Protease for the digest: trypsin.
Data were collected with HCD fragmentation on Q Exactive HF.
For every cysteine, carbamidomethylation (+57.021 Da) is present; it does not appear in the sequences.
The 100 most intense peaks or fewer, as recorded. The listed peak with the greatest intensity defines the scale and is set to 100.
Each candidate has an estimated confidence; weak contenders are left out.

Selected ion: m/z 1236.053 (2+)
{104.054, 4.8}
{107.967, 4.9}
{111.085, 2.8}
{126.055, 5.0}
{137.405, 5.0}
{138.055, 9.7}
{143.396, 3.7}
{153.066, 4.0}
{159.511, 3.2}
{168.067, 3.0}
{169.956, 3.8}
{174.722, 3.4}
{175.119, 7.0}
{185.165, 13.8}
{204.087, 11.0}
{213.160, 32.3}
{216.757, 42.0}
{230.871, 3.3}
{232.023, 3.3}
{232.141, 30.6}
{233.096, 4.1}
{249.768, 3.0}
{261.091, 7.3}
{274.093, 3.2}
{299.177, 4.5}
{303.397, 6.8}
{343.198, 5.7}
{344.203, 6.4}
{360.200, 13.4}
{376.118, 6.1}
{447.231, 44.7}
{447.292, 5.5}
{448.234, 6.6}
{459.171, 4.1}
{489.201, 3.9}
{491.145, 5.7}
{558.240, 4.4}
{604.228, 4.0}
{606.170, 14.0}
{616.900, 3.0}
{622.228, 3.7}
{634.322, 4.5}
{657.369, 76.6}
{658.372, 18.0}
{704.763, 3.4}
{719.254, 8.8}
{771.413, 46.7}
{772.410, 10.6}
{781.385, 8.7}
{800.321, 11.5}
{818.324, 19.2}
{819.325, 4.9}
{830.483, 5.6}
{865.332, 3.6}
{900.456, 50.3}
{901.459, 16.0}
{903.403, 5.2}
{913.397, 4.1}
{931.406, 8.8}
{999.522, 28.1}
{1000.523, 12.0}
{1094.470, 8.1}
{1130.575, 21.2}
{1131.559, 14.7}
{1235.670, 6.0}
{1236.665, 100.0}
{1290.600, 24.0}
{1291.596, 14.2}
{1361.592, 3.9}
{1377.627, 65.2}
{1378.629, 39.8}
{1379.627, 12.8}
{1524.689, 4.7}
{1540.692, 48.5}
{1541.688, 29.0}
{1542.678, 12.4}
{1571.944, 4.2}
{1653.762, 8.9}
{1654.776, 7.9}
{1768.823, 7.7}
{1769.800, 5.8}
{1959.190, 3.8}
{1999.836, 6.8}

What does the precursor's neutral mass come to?
Neutral mass: 2470.091 Da; formula: (m/z − 1.00728) × 2.

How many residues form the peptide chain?
Its length is 21 residues.

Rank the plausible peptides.
VLMEDDDLYSCMVENPISQGR
Confidence in the match: confident

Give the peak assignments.
m/z 104.05: imm(M)
m/z 175.12: y1
m/z 185.17: a2
m/z 213.16: b2
m/z 232.14: y2
m/z 233.10: ME-CO internal
m/z 261.09: ME internal
m/z 344.20: b3
m/z 360.20: y3
m/z 376.12: MED internal
m/z 447.23: y4
m/z 448.23: y4 M+1
m/z 459.17: DDDL internal
m/z 489.20: LMED internal
m/z 491.15: MEDD internal
m/z 657.37: y6
m/z 658.37: y6 M+1
m/z 771.41: y7
m/z 772.41: y7 M+1
m/z 800.32: b7-H2O
m/z 818.32: b7
m/z 819.33: b7 M+1
m/z 900.46: y8
m/z 901.46: y8 M+1
m/z 913.40: b8-H2O
m/z 931.41: b8
m/z 999.52: y9
m/z 1000.52: y9 M+1
m/z 1094.47: b9
m/z 1130.58: y10
m/z 1290.60: y11
m/z 1291.60: y11 M+1
m/z 1377.63: y12
m/z 1378.63: y12 M+1
m/z 1379.63: y12 M+2
m/z 1540.69: y13
m/z 1541.69: y13 M+1
m/z 1542.68: y13 M+2
m/z 1653.76: y14
m/z 1654.78: y14 M+1

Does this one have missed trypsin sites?
Count: 0.

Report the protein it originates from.
Hepatic and glial cell adhesion molecule (HEPACAM, Q14CZ8), residues 207 to 227.